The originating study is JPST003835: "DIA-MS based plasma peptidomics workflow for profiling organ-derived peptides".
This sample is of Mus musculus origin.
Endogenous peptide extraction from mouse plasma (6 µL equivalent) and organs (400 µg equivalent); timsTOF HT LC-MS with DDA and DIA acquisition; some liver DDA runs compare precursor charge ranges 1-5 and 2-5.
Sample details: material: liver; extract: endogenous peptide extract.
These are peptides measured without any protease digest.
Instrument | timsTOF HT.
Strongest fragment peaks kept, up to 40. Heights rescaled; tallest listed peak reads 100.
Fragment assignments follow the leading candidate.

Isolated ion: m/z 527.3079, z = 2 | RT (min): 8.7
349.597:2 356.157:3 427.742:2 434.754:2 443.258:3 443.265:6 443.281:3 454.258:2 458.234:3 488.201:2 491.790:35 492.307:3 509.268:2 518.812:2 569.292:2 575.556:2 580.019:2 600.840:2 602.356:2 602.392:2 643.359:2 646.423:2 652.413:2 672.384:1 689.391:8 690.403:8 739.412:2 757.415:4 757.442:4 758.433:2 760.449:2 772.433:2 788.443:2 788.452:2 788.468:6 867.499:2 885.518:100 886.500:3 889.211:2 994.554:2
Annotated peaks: y_8-NH3^2 = 434.754 | y_8^2 = 443.258 | b_9^2 = 454.258 | y_9^2 = 491.790 | y_5 = 602.356 | y_6 = 689.391 | y_7 = 788.468 | y_8-H2O = 867.499 | y_8 = 885.518
ID: APPVSERGLK
Certainty: very strong, 99%
Alternative assignments: nothing close
Modified residues: none | Molecular formula: C46H80N14O14 | Monoisotopic mass: 1052.5978 Da | Matched intensity: 67% | Precursor neutral mass: 1052.601 Da | Order not shown by the fragments: E6-L9